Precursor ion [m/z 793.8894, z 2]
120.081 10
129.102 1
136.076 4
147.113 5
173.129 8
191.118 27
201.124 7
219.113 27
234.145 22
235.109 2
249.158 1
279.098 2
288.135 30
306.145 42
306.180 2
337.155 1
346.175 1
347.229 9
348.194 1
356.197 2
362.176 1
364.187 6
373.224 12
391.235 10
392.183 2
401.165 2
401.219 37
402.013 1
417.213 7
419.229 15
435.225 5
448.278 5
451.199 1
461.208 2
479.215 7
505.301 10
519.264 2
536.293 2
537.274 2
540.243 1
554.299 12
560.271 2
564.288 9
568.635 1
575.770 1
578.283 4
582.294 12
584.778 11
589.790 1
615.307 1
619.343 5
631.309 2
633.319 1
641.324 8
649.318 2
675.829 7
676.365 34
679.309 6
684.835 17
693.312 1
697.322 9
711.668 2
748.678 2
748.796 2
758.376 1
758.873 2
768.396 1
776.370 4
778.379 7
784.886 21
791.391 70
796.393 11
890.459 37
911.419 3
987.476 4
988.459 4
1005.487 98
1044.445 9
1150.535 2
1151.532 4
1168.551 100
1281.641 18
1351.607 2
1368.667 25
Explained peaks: immonium F at 120.081, y1-H2O at 129.102, immonium Y at 136.076, y1 at 147.113, internal SL-CO at 173.129, a2 at 191.118, internal SL at 201.124, b2 at 219.113, y2 at 234.145, internal FS at 235.109, internal YD at 279.098, b3-H2O at 288.135, b3 at 306.145, internal SLY-H2O at 346.175, y3 at 347.229, internal FSL at 348.194, internal SLY at 364.187, a4 at 391.235, internal LYD at 392.183, b4-H2O at 401.219, b4 at 419.229, y4 at 448.278, internal SLYD at 479.215, y5 at 505.301, a5 at 554.299, b5-H2O at 564.288, y11-H2O(2+) at 575.770, b5 at 582.294, y11(2+) at 584.778, y6 at 619.343, y12(2+) at 641.324, y13-H2O(2+) at 675.829, y7 at 676.365, b6-H2O at 679.309, y13(2+) at 684.835, b6 at 697.322, y14(2+) at 758.376, y14(2+) isotope at 758.873, a7 at 768.396, b7-H2O at 778.379, parent-H2O(2+) at 784.886, y8 at 791.391, b7 at 796.393, y9 at 890.459, b8 at 911.419, y10-H2O at 987.476, y10-NH3 at 988.459, y10 at 1005.487, y11-H2O at 1150.535, y11-NH3 at 1151.532, y11 at 1168.551, y12 at 1281.641, y13 at 1368.667
Suggested sequence: AFSLYDVDGNGTISK (very strong, 99%)
Modifications: none; Error: +1.2 ppm; Bond coverage: 14 of 14; Source protein: Recoverin (RCVRN, P35243); Order not fixed by the main ion series: none

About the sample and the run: The origin of the sample is Homo sapiens. Fragmentation by HCD.